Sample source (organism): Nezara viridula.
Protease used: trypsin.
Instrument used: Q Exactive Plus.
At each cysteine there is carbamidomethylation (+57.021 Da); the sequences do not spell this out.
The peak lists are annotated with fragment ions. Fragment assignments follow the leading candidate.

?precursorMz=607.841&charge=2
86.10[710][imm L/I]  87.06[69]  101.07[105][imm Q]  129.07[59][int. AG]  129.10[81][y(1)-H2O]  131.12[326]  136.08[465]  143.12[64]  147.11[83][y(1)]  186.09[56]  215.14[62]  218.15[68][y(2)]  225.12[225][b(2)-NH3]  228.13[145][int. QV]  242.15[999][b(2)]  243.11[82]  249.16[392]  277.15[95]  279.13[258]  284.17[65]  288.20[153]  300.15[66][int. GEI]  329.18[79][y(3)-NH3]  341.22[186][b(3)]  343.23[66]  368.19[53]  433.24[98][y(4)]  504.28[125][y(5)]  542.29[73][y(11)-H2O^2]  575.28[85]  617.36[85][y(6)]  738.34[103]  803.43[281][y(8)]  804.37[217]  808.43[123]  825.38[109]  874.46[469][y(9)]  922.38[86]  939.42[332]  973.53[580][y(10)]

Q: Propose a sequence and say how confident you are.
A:
  LQVAGEIASQAK, probability 0.99

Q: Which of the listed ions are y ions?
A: y1, y2, y4, y5, y6, y8, y9 and y10.

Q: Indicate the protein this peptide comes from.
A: EF-hand domain-containing protein (NEZAVI_LOCUS15811, A0A9P0HVQ6), residues 478 to 489; number of other genes with the same peptide: 1.

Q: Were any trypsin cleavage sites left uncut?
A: None.

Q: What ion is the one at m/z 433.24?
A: You are looking at y(4) at m/z 433.24, which corresponds to the last 4 residues (SQAK), charge 1+.